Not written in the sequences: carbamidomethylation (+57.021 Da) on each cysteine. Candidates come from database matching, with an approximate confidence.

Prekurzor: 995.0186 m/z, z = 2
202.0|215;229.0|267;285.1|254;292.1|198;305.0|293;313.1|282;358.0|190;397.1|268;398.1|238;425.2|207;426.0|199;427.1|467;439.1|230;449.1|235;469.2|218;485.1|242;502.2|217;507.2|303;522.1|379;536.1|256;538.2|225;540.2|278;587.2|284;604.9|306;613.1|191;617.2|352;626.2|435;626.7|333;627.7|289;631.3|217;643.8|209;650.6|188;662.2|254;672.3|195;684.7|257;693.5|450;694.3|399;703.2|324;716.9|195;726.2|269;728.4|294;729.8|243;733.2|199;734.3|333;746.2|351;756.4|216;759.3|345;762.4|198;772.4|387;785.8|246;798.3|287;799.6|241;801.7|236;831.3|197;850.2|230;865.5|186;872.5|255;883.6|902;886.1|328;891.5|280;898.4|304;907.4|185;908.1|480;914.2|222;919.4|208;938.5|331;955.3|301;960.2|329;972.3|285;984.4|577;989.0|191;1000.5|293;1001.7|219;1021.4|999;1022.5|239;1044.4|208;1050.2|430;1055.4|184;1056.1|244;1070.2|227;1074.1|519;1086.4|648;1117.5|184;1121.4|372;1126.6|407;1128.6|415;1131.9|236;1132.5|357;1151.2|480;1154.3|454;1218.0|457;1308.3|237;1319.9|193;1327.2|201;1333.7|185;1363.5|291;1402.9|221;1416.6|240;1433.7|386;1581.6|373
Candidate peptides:
  QLSNIATEGPQNAYEIIK [90%]
Mods: none
Theoretical neutral mass: 1988.0215 Da
Bond coverage: 4 of 17
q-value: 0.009
From protein: Uncharacterized protein (Tery_3980, Q10XL9)
Protein positions: 383-400
Protein's organism: Trichodesmium erythraeum
Observed mass: 1988.023 Da
Order taken from the database: Q1-I5, A6-T7, G9-Y14, E15-K18
Assignments: 1433.7 = y13; 1132.5 = y10; 728.4 = b7; 1416.6 = y13-NH3; 538.2 = b5-H2O or y9++; 631.3 = y11++; 502.2 = y4; 425.2 = b4-H2O

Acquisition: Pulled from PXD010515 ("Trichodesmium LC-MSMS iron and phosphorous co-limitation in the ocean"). Biological source: Trichodesmium erythraeum IMS101. Experimental condition: strain: IMS101. Protease used: trypsin. The data come from Orbitrap Fusion. Fragment tolerance: 0.5 m/z.